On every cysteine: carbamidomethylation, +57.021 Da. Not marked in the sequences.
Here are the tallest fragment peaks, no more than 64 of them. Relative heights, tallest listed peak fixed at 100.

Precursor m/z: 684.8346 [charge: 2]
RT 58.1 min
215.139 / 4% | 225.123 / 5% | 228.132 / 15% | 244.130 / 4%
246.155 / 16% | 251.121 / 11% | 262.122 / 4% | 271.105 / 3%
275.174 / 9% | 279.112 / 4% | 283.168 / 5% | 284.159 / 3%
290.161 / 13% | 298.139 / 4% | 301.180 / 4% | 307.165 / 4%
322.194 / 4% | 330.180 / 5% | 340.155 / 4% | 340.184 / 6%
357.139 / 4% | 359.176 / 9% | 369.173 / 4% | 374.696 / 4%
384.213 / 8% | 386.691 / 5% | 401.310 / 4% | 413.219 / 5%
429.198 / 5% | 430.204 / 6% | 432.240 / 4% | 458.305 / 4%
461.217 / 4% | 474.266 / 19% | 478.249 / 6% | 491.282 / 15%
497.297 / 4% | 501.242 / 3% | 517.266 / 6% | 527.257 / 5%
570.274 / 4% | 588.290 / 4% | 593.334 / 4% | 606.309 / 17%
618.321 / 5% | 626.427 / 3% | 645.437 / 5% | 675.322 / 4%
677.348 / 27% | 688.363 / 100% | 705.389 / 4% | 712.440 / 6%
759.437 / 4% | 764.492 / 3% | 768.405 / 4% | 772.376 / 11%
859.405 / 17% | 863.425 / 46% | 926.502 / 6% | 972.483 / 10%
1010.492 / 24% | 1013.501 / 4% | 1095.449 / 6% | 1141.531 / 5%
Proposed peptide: GGIMFWADSIGSK (confident)
Mods: none | Theoretical neutral mass: 1367.6544 Da | Precursor error: +0.2 ppm | Backbone bonds with an ion: 6 of 12 | Observed mass: 1367.655 Da
Peak annotations:
- 228.13: b3
- 359.18: b4
- 491.28: y5
- 606.31: y6
- 677.35: y7
- 863.43: y8
- 1010.49: y9
- 1141.53: y10

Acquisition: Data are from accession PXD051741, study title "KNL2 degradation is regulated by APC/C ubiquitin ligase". The origin of the sample is Arabidopsis thaliana. Sample details: extract: IgG bead affinity purification, in-gel tryptic digest. Protease for the digest: trypsin. Analysis was carried out on maXis.